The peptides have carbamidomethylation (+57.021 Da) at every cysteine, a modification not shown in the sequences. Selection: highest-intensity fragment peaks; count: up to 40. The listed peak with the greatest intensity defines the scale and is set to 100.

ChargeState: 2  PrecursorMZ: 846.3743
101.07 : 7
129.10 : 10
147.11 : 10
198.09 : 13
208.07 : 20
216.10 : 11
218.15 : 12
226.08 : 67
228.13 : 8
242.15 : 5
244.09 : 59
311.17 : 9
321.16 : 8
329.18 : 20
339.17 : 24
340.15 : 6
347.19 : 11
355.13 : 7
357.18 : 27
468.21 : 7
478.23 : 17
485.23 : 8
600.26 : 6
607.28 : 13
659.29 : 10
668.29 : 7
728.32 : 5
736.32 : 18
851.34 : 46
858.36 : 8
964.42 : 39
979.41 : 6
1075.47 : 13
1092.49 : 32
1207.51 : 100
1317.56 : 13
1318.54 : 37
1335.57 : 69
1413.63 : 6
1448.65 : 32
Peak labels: 147.11: y1; 218.15: y2; 347.19: y3; 478.23: y4; 607.28: y5; 736.32: y6; 851.34: y7; 964.42: y8; 1092.49: y9; 1207.51: y10; 1335.57: y11; 668.29: y11^2; 1448.65: y12; 244.09: b2; 357.18: b3; 485.23: b4; 600.26: b5; 728.32: b6; 129.10: y1-H2O; 1075.47: y9-NH3; 1317.56: y11-H2O; 1318.54: y11-NH3; 659.29: y11-H2O^2; 226.08: b2-H2O; 339.17: b3-H2O; 340.15: b3-NH3; 468.21: b4-NH3; 216.10: a2; 329.18: a3; 242.15: int. LQ; 101.07: Imm-Q
Assignment: [Acetyl]-NSLQDQLDEEMEAK, probability 0.99
PTMs: acetylation on the N-terminus
Molecular formula: C68H110N18O30S
Precursor mass error: -0.9 ppm
Share of listed intensity explained: 90%
Neutral mass: 1690.734 Da
Order taken from the database: N1-S2

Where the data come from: The sample material stems from Homo sapiens. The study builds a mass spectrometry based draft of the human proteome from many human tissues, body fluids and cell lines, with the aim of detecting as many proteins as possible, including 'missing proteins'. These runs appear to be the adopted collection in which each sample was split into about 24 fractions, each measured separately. Digestion enzyme: trypsin. The fragments were produced by HCD.